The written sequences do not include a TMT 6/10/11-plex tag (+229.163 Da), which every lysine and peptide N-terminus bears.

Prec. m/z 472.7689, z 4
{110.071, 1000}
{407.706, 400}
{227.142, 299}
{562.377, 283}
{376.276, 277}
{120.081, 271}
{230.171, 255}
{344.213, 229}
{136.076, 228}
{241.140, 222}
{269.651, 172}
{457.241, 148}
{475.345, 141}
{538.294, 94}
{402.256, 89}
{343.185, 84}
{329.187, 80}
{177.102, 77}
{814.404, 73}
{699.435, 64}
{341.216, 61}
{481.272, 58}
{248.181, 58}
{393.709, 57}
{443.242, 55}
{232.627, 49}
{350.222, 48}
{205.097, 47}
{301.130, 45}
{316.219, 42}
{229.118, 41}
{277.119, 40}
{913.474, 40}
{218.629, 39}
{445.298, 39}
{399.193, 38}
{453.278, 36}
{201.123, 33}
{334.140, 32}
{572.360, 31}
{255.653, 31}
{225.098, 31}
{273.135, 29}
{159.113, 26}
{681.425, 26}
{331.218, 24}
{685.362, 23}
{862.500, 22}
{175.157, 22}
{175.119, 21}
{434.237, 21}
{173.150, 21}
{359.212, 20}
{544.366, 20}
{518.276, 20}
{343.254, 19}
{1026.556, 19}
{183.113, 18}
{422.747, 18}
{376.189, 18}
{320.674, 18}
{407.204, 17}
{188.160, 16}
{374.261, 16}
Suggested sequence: NHGFEVLYHSVK (high, 99%)
Precursor error: +3.0 ppm
Explained intensity: 82%
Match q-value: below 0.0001
From protein: F-BAR domain only protein 1 (FCHO1, O14526)
Measured neutral mass: 1887.046 Da
Annotation:
376.276,y1
475.345,y2
562.377,y3
699.435,y4
350.222,y4++
862.500,y5
344.213,b1
481.272,b2
241.140,b2++
538.294,b3
269.651,b3++
685.362,b4
343.185,b4++
814.404,b5
407.706,b5++
913.474,b6
457.241,b6++
1026.556,b7
544.366,y3-H2O
681.425,y4-H2O
341.216,y4-H2O++
422.747,y5-H2O++
232.627,b2-NH3++
399.193,b5-NH3++
316.219,a1
453.278,a2
177.102,internal-GF-CO
201.123,internal-EV-CO
205.097,internal-GF
225.098,internal-HS
229.118,internal-EV
273.135,internal-YH-CO
277.119,internal-FE
301.130,internal-YH
334.140,internal-GFE
376.189,internal-FEV
110.071,imm. H
120.081,imm. F
136.076,imm. Y
230.171,whole tag

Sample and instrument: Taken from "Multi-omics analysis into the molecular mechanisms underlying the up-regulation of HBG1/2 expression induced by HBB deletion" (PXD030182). Source species: Homo sapiens. The sample: strain: HUDEP2; material: cells; mixed conditions: wild type and HBB knockout. The protease used was trypsin. Measured on LTQ Orbitrap (HCD).